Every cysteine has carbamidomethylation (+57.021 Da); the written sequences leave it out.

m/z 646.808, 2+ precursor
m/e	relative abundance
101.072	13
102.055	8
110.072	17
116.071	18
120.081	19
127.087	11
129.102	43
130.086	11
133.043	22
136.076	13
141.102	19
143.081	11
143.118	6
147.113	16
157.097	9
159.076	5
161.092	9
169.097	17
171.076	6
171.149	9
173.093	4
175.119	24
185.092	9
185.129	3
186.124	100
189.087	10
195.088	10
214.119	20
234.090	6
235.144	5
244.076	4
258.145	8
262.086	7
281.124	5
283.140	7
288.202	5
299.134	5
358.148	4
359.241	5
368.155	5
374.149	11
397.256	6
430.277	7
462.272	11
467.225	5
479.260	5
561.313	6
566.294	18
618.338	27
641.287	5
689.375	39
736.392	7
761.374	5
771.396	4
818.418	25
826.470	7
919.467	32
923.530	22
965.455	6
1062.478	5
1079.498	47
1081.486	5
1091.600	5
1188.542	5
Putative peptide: NVCTEAGMAAIR
Assignment confidence: secure
PTMs: only the fixed ones | Elemental formula: C51H89N17O18S2 | Calculated mass: 1291.6013 Da | Matched intensity: 49% | Cleavages seen: 10 of 11 | Measured neutral mass: 1291.601 Da | Residues whose order the peaks leave open: N1-V2
Fragment ions:
175.119 → y1
288.202 → y2
359.241 → y3
430.277 → y4
561.313 → y5
618.338 → y6
689.375 → y7
818.418 → y8
919.467 → y9
1079.498 → y10
214.119 → b2
374.149 → b3
1062.478 → y10-NH3
186.124 → a2
143.081 → int. AA
185.129 → int. AI
234.090 → int. CT-CO
244.076 → int. CT-H2O
262.086 → int. CT
102.055 → E immonium
133.043 → C(cam) immonium

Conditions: The sample was obtained from Glycine max. The protease used was trypsin. Instrument used: Q Exactive HF.